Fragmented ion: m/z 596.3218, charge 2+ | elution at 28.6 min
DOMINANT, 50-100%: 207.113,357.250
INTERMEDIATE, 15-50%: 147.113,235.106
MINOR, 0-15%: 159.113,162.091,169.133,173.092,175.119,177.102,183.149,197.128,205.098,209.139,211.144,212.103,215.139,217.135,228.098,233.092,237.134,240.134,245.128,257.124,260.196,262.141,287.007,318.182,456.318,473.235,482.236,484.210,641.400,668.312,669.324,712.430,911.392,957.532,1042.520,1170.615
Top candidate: SFSGTAGQVPLK, confident
PTMs: none | Molecular formula: C53H86N14O17 | Explained intensity: 61% | Bonds covered: 7 of 11 | From protein: Protein OPI10 (MMYC01_205239, A0A175W121) | Position in protein: 118-129 | Taxon: Madurella mycetomatis | Neutral mass: 1190.629 Da | Termini: one end was not made by the enzyme | Stretches of unproven order: S1-F2, S3-T5, G7-Q8
Fragment matches: {"a2": 207.11, "y3": 357.25, "y1": 147.11, "b2": 235.11, "y6": 641.40, "y7": 712.43, "y4": 456.32, "int. PL": 211.14, "int. PL-CO": 183.15, "y10": 957.53, "int. AGQ": 257.12, "int. VP": 197.13, "y2": 260.20, "int. VP-CO": 169.13, "int. TA": 173.09}

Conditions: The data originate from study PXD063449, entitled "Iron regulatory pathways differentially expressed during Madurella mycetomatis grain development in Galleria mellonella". The sample was sourced from Madurella mycetomatis. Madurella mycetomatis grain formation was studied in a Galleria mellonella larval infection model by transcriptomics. Recorded for this sample: strain: MM55; material: mycelia; treatment: iron limitation; time: 7 days; medium: iron-deplete yeast nitrogen base with glucose and glutamine, pH 6.5; extract: SDS lysate, FASP tryptic digest. The peptides result from digestion with trypsin. How were the spectra acquired? On Q Exactive, using HCD.